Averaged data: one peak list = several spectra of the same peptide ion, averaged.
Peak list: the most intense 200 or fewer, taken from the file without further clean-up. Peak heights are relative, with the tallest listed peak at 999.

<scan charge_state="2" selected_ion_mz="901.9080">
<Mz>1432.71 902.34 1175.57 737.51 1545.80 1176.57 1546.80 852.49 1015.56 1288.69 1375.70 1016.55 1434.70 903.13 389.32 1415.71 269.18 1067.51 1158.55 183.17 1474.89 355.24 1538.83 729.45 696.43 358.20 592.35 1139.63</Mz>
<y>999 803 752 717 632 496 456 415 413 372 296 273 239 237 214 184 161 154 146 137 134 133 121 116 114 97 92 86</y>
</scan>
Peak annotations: 389.32 is y3+, 737.51 is y6+, 852.49 is y7+, 1015.56 is y8+, 1175.57 is y9+, 1288.69 is y10+, 1375.70 is y11+, 1432.71 is y12+, 1545.80 is y13+, 1158.55 is y9-NH3+, 1415.71 is y12-NH3+, 1016.55 is y8+ 13C, 1176.57 is y9+ 13C, 1546.80 is y13+ 13C
Possible sequences:
1) PC[Carbamidomethyl]IGSLC[Carbamidomethyl]YDFSNLEK, probability 99%
Mods: carbamidomethylation on C2 and carbamidomethylation on C7; Elemental formula: C78H119N19O26S2; Calculated mass: 1801.8015 Da; Order taken from the database: P1-C2, F10-N12, L13-K15

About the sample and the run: This sample is of Zea mays origin. Note that fragmentation was by HCD. Fragment m/z values are accurate only to about 0.5.